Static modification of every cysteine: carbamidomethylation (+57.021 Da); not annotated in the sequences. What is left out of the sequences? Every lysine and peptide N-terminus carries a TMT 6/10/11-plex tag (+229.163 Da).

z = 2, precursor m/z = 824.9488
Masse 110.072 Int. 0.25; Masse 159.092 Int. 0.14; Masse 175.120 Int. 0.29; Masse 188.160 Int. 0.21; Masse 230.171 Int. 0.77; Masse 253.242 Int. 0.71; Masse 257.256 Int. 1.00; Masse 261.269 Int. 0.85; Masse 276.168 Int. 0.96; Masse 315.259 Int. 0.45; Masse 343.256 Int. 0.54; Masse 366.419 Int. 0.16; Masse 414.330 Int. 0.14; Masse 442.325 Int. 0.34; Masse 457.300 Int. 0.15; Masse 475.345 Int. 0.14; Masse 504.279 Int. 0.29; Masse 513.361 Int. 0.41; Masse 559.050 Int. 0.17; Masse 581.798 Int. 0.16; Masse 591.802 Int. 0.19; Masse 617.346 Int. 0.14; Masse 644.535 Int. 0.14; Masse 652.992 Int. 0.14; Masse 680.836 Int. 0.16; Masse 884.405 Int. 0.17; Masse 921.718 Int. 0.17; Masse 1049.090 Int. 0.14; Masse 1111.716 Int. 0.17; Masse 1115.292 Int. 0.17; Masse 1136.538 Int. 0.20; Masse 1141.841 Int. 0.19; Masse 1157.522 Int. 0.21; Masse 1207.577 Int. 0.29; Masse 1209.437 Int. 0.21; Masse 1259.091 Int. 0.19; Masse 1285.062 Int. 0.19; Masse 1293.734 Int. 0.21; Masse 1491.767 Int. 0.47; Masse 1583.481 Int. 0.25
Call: LVAPYWADIDTR (prob. 0.99)
PTMs: only the fixed ones
Monoisotopic mass: 1647.8823 Da
Precursor mass error: +0.4 ppm
Bond coverage: 6 of 11
Measured neutral mass: 1647.883 Da
Order taken from the database: P4-D8, I9-D10
Marked peaks:
| m/z | ion |
|---|---|
| 159.09 | W immonium |
| 175.12 | y1 |
| 230.17 | cleaved tag |
| 276.17 | y2 |
| 315.26 | a1 |
| 343.26 | b1 |
| 414.33 | a2 |
| 442.33 | b2 |
| 504.28 | y4 |
| 513.36 | b3 |
| 1136.54 | y9 |
| 1207.58 | y10 |

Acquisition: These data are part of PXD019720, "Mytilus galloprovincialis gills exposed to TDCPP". Sample source (organism): Mytilus galloprovincialis. Sample conditions: run type: fraction series; material: gills; mixed conditions: control, solvent control (acetone) and TDCPP 10 µg/L at 7 and 28 days; extract: high pH reversed-phase peptide fraction; fraction: fraction 5. Enzymatic digestion was performed using trypsin. The measurements were made on LTQ Orbitrap Elite.